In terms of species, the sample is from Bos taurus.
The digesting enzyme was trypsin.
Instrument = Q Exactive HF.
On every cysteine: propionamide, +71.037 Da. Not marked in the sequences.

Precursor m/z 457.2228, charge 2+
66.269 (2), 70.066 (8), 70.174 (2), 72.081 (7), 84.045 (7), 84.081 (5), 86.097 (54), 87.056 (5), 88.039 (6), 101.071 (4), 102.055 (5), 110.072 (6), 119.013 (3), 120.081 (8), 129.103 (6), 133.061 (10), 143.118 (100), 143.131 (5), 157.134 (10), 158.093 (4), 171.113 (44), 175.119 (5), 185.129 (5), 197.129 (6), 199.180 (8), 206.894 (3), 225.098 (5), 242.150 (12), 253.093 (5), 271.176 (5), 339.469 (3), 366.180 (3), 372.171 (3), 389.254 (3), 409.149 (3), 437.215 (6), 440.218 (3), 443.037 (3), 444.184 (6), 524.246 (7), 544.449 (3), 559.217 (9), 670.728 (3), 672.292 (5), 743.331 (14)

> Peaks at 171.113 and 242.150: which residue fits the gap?
Gap: 71.037 | Match: alanine (A) | Residue mass: 71.037

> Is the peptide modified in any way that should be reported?
No, there is none to report.

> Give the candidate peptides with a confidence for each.
GLALDHSSN
P(correct): 0.98
Runners-up: none found

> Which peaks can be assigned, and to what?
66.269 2 unknown
70.066 8 unknown
70.174 2 unknown
72.081 7 unknown
84.045 7 unknown
84.081 5 unknown
86.097 54 Imm-L/I
87.056 5 Imm-N
88.039 6 Imm-D
101.071 4 unknown
102.055 5 unknown
110.072 6 Imm-H
119.013 3 unknown
120.081 8 unknown
129.103 6 unknown
133.061 10 y(1)
143.118 100 a(2)
143.131 5 unknown
157.134 10 internal LA-CO
158.093 4 unknown
171.113 44 b(2)
175.119 5 unknown
185.129 5 internal LA
197.129 6 unknown
199.180 8 unknown
206.894 3 unknown
225.098 5 internal HS
242.150 12 b(3)
253.093 5 internal DH
271.176 5 unknown
339.469 3 unknown
366.180 3 internal LDH
372.171 3 y(7)++
389.254 3 unknown
409.149 3 unknown
437.215 6 internal ALDH
440.218 3 unknown
443.037 3 unknown
444.184 6 y(4)
524.246 7 unknown
544.449 3 unknown
559.217 9 unknown
670.728 3 unknown
672.292 5 y(6)
743.331 14 y(7)

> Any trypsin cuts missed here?
The peptide contains none.

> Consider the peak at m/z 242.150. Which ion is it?
The peak at m/z 242.150 belongs to b(3), i.e. the first 3 residues (GLA), charge 1+.